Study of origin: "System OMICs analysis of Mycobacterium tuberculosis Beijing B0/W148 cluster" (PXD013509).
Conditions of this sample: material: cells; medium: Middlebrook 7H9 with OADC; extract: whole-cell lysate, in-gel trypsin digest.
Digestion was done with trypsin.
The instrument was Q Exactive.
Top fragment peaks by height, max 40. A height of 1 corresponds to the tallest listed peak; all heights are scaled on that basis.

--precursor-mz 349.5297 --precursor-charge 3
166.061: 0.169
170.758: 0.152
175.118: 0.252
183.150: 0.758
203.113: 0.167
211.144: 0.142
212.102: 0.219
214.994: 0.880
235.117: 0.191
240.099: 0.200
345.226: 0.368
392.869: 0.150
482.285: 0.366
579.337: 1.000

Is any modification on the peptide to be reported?
No.

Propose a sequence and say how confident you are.
1. EQPLPHGLR [firm]

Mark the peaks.
y1 (175.118), y3 (345.226), y4 (482.285), y5 (579.337), b2-H2O (240.099), int(PL-CO) (183.150), int(PL) (211.144), int(PH) (235.117)

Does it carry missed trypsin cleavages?
No.

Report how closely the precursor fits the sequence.
The calculated value is m/z 349.5296, and the resulting error is +0.4 ppm.